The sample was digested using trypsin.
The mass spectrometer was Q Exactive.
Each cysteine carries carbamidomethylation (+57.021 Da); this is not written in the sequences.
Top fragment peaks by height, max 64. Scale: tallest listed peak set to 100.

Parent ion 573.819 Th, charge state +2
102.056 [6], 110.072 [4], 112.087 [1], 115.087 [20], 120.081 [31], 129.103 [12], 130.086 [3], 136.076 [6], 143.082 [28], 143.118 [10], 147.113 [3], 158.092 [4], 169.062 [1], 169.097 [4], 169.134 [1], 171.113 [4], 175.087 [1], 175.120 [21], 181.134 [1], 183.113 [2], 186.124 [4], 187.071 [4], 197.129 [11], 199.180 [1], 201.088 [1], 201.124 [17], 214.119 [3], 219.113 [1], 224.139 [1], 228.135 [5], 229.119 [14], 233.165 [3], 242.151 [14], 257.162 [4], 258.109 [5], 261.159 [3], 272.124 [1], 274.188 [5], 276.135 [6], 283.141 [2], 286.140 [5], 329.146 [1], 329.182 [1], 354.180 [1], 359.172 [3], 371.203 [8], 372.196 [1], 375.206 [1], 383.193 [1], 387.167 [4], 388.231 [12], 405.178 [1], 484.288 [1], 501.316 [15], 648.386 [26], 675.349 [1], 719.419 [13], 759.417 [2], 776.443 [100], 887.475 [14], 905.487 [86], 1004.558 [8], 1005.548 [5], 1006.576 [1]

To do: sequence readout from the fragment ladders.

Converting the precursor at m/z 573.819 (2+) to neutral mass gives 1145.623 Da.

Starting from water plus a proton (19.018), the y series reads from the C-terminus:
y1 175.120: +156.102 = R
y2 274.188: +99.068 = V
y3 388.231: +114.043 = N
y4 501.316: +113.085 = L/I
y5 648.386: +147.070 = F
y6 719.419: +71.033 = A
y7 776.443: +57.024 = G
y8 905.487: +129.044 = E
y9 1004.558: +99.071 = V
What is left from the last y ion to MH+: 142.07 = tentatively A + A

b series read N-terminus first; origin at a proton (1.007):
b2 143.082: +142.075 = tentatively A + A
b3 242.151: +99.069 = V

Reading, N- to C-terminus: [gap 142.075]VEGAFLNVR (unresolved stretches are given as masses). I and L are not distinguished.

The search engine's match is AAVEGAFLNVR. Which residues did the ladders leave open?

AA weighs 142.074, for the gap of 142.075.
Its calculated mass is 1145.619 Da, and the precursor gives 1145.623.

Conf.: confident, 99%
Labelled peaks: 102.056 = E immonium, 112.087 = R-NH3 immonium, 115.087 = a(2)+, 120.081 = F immonium, 143.082 = b(2)+, 143.118 = internal AV-CO, 158.092 = y(1)-NH3+, 169.062 = internal EG-H2O, 171.113 = internal AV, 175.120 = y(1)+, 186.124 = internal NV-CO, 187.071 = internal EG, 201.124 = internal VE-CO, 214.119 = internal NV, 219.113 = internal AF, 224.139 = b(3)-H2O+, 228.135 = internal LN, 229.119 = internal VE, 233.165 = internal FL-CO, 242.151 = b(3)+, 257.162 = y(2)-NH3+, 258.109 = internal EGA, 261.159 = internal FL, 274.188 = y(2)+, 276.135 = internal GAF, 286.140 = internal VEG, 371.203 = y(3)-NH3+, 375.206 = internal FLN, 388.231 = y(3)+, 405.178 = internal EGAF, 484.288 = y(4)-NH3+, 501.316 = y(4)+, 648.386 = y(5)+, 719.419 = y(6)+, 776.443 = y(7)+, 887.475 = y(8)-H2O+, 905.487 = y(8)+, 1004.558 = y(9)+